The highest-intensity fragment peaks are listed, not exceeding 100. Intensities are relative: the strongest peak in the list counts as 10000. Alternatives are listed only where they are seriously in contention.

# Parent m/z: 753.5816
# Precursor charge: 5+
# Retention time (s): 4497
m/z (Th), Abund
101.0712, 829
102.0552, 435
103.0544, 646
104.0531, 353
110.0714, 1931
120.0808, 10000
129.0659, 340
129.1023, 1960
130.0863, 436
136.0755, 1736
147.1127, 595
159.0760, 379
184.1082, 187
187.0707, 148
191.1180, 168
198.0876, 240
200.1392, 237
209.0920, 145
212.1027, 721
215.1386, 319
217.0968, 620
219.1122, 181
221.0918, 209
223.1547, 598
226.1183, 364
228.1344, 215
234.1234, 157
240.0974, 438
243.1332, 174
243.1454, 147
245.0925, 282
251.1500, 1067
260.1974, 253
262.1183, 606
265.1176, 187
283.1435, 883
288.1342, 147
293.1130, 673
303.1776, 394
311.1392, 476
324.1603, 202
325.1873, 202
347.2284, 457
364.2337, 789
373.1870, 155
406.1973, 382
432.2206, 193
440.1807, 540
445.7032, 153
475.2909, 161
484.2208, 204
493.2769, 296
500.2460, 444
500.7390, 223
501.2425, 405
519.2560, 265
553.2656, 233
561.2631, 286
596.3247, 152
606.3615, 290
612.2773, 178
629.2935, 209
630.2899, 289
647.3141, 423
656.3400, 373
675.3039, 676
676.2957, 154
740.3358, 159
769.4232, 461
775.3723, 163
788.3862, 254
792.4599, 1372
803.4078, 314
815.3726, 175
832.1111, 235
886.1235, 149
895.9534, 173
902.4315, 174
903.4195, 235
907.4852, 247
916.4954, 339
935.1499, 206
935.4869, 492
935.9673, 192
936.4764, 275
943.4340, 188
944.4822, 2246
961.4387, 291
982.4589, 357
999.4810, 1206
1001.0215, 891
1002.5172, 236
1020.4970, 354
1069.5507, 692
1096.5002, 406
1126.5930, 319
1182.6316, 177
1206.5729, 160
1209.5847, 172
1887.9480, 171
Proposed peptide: FNKEQQN[Deamidated]AFYEILHLPNLNEEQRN[Deamidated]GFIQSLK (confidence 90%); else FNKEQQNAFYEILHLPNLNEEQRN[Deamidated]GFIQSLK isolated at M+1 (confidence 5%)
A deamidated peptide is hard to tell from a heavier isotope of the unmodified one.
Modifications: deamidation on N7 and deamidation on N24
Elemental formula: C169H255N45O53
Mass error: +2.0 ppm
Explained intensity: 76%
Bonds covered: 19 of 30
Neutral mass: 3762.872 Da
Annotation under the best match:
101.0712  immonium Q
102.0552  immonium E
110.0714  immonium H
120.0808  immonium F
129.1023  y1-H2O
130.0863  y1-NH3
136.0755  immonium Y
147.1127  y1
159.0760  N[Deamidated]A-CO internal
184.1082  PN-CO internal
187.0707  N[Deamidated]A internal
191.1180  AF-CO internal
200.1392  NL-CO internal
212.1027  PN internal
215.1386  EI-CO internal
219.1122  AF internal
223.1547  LH-CO internal
228.1344  NL internal
234.1234  a2
243.1332  EI internal
243.1454  NK internal
245.0925  b2-NH3
251.1500  LH internal
260.1974  y2
262.1183  b2
265.1176  YE-CO internal
283.1435  FY-CO internal
293.1130  YE internal
311.1392  FY internal
324.1603  b5 2+
325.1873  LPN internal
347.2284  y3
364.2337  ILH internal
373.1870  b3-NH3
406.1973  YEI internal
440.1807  FYE internal
445.7032  b7 2+
475.2909  y4
493.2769  EILH internal
500.2460  NKEQ internal
501.2425  b4-H2O
519.2560  b4
553.2656  FYEI internal
596.3247  y10 2+
630.2899  b5-NH3
647.3141  b5
775.3723  b6
792.4599  y7
886.1235  y22 3+
895.9534  y15 2+
907.4852  y8
935.1499  y23 3+
935.4869  y23 3+ iso1
935.9673  y16-NH3 2+
936.4764  y16-NH3 2+ iso1
943.4340  b8-H2O
944.4822  y16 2+
961.4387  b8
1001.0215  y17 2+
1069.5507  y18 2+
1182.6316  y20 2+
1887.9480  y16

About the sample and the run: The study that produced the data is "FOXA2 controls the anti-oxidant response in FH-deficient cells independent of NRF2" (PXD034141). Organism(s): Mus musculus. Recorded for this sample: strain: Fh1-/- clone 1 cell line; material: cells; genotype: Fh1 knockout; treatment: normal IgG pull-down; time: 48 hours culture; extract: RIME immunoprecipitation, on-bead tryptic digest. Digestion protease: trypsin. Instrument = Q Exactive HF; fragmentation = HCD.